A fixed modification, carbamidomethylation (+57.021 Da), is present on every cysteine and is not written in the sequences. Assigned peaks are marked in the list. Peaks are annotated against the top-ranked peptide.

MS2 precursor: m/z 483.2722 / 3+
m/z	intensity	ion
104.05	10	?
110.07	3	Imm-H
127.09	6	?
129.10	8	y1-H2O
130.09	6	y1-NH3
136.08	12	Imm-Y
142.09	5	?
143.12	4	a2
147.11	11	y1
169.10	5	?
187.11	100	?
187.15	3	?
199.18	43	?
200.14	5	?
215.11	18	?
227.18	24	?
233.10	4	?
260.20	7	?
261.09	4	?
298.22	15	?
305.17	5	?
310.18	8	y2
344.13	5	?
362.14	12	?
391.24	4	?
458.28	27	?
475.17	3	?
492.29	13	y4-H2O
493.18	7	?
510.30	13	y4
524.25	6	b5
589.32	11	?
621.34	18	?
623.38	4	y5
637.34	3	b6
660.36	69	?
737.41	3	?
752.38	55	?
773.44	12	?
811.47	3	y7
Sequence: AVHDTLSTISLYK
Estimated probability: 0.90
Elemental formula: C65H106N16O21
Calculated mass: 1446.7718 Da
Precursor error: +15.8 ppm
Intensity explained: 16%
Source protein: Peptidoglycan binding domain protein (BN424_mp0035, A0A1Z5AWZ2)
Organism: Carnobacterium maltaromaticum
Order not shown by the fragments: A1-T5, S7-T8, S10-L11

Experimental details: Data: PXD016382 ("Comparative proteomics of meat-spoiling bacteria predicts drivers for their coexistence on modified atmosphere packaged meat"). Sample conditions: material: bacterial cells; medium: meat simulation medium; time: exponential growth phase. enzyme=trypsin. Fragmentation by HCD; spectra measured on Q Exactive HF-X.